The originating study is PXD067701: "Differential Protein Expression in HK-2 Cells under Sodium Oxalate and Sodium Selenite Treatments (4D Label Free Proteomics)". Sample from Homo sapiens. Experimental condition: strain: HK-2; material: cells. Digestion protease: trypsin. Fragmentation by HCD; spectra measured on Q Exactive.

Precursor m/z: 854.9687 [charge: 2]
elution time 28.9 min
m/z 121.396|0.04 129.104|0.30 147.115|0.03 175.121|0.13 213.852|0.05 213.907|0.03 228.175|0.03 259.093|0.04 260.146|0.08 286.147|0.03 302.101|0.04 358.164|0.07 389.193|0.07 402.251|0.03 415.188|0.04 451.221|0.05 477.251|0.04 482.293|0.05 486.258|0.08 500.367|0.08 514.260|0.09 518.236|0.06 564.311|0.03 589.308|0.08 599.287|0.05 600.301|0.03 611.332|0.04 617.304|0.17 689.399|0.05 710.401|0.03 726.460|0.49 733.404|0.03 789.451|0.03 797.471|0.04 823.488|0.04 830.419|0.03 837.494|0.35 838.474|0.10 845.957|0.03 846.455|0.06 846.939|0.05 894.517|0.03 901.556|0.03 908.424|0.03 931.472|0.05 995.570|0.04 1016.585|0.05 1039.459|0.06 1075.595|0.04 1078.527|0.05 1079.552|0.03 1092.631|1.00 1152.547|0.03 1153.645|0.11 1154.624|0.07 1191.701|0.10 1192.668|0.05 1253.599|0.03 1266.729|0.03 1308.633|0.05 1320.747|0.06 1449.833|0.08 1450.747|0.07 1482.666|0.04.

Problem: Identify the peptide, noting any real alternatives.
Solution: MKEEVPTALVEAHVR
Confidence in the match: near certain
Other candidates: nothing close

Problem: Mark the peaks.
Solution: 175.121 = y(1), 482.293 = y(4), 611.332 = y(5), 710.401 = y(6), 823.488 = y(7), 894.517 = y(8), 995.570 = y(9), 1092.631 = y(10), 1191.701 = y(11), 1320.747 = y(12), 789.451 = y(14)++, 260.146 = b(2), 389.193 = b(3), 518.236 = b(4), 617.304 = b(5), 1075.595 = y(10)-NH3, 599.287 = b(5)-H2O, 589.308 = a(5), 845.957 = precursor-H2O++, 846.455 = precursor-NH3++, 358.164 = internal-EEV